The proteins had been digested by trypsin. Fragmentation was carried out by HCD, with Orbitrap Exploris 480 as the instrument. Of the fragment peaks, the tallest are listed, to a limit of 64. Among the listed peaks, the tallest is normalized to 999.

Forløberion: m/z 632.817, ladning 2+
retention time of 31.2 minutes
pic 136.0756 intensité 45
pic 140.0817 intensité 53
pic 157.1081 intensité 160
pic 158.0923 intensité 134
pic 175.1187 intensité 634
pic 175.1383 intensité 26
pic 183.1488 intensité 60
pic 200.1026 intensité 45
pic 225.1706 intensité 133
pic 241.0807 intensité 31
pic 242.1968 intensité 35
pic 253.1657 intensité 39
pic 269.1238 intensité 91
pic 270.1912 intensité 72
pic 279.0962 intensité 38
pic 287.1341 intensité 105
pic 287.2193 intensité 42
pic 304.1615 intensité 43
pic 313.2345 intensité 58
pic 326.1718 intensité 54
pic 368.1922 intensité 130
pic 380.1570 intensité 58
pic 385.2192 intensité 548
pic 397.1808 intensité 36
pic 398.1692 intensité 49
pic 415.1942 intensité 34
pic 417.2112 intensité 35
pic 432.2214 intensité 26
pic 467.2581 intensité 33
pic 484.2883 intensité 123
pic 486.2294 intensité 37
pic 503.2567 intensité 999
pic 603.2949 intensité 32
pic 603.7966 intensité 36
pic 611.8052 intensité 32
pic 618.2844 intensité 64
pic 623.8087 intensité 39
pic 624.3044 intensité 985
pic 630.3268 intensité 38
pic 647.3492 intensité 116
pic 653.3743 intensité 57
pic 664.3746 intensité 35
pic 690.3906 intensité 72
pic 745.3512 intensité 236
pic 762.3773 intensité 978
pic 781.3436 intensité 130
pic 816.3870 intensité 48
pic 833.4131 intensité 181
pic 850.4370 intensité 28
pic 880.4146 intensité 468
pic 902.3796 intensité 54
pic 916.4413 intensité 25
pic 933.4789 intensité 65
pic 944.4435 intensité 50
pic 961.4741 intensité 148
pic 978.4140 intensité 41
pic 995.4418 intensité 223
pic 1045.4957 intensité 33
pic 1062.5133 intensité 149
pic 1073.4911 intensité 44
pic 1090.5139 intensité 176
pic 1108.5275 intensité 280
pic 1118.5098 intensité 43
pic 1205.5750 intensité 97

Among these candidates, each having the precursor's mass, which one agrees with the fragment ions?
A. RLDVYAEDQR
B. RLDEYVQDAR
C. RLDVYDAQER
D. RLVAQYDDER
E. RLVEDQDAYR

Answer: C (RLDVYDAQER). Series b and y, matched ions: 11 for A, 7 for B, 18 for C, 7 for D and 5 for E.

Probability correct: 99%
Interpreted peaks:
  136.0756 immonium Y
  157.1081 y1-H2O
  158.0923 y1-NH3
  175.1187 y1
  200.1026 int(AQ)
  242.1968 a2
  253.1657 b2-NH3
  270.1912 b2
  279.0962 int(YD)
  287.1341 y2-NH3
  304.1615 y2
  368.1922 b3-NH3
  385.2192 b3
  415.1942 y3-NH3
  417.2112 b7 2+
  432.2214 y3
  467.2581 b4-NH3
  484.2883 b4
  486.2294 y4-NH3
  503.2567 y4
  618.2844 y5
  623.8087 p-H2O 2+
  624.3044 p-NH3 2+
  630.3268 b5-NH3
  647.3492 b5
  745.3512 b6-NH3
  762.3773 b6
  781.3436 y6
  816.3870 b7-NH3
  833.4131 b7
  880.4146 y7
  933.4789 a8
  944.4435 b8-NH3
  961.4741 b8
  978.4140 y8-NH3
  995.4418 y8
  1062.5133 a9
  1073.4911 b9-NH3
  1090.5139 b9
  1108.5275 y9